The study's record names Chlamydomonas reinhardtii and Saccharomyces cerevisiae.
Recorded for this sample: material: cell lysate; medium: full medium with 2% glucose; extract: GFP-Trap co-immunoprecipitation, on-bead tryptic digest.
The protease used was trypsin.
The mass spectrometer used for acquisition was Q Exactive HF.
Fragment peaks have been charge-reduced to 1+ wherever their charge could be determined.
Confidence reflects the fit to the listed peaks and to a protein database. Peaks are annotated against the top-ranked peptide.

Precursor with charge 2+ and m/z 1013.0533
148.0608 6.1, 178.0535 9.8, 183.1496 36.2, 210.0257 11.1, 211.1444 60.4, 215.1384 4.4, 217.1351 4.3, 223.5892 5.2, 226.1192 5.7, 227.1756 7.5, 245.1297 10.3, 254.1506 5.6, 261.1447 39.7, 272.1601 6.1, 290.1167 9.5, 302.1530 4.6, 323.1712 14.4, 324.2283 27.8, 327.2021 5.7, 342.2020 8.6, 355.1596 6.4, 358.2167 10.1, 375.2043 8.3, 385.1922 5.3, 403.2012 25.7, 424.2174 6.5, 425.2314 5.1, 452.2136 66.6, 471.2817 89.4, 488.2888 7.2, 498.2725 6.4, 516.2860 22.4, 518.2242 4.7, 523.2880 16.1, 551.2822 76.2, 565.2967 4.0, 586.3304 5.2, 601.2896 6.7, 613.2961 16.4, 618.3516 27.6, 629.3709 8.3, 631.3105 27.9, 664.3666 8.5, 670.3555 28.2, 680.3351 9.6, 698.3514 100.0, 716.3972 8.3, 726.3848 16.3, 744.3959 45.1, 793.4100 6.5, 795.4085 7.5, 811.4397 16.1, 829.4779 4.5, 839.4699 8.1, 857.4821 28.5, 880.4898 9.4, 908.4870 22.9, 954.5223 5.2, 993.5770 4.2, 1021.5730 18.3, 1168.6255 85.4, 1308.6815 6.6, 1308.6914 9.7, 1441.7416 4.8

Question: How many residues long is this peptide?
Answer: Length: 18 residues.

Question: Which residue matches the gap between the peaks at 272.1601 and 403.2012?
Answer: It works out to 131.0411, which fits methionine (M) (residue mass 131.0405).

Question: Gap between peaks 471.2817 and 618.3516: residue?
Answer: The distance between the peaks is 147.0699, which fits the residue mass of phenylalanine (F), 147.0684.

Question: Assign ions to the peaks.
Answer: {"148.0608": "y1", "261.1447": "y2", "471.2817": "y4", "618.3516": "y5", "1168.6255": "y10", "215.1384": "b2", "272.1601": "b3", "403.2012": "b4", "516.2860": "b5", "629.3709": "b6", "744.3959": "b7", "857.4821": "b8", "1308.6914": "b12", "254.1506": "b3-H2O", "385.1922": "b4-H2O", "498.2725": "b5-H2O", "726.3848": "b7-H2O", "839.4699": "b8-H2O", "375.2043": "a4", "488.2888": "a5", "716.3972": "a7", "290.1167": "internal TGM", "302.1530": "internal GMI", "323.1712": "internal PPQ", "324.2283": "internal PLL", "342.2020": "internal ILD", "355.1596": "internal PQE", "358.2167": "internal MIL", "452.2136": "internal PPQE", "551.2822": "internal PPQEV", "698.3514": "internal PPQEVF"}

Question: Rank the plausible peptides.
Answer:
1) ITGMILDLPPQEVFPLLE, very strong

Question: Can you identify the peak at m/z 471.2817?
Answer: m/z 471.2817 is assigned as y4, that is, the last 4 residues (PLLE), charge 1+.

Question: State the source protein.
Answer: Polyadenylate-binding protein, cytoplasmic and nuclear (PAB1, P04147, Saccharomyces cerevisiae), residues 530 to 547.

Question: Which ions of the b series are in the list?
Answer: b2, b3, b4, b5, b6, b7, b8 and b12.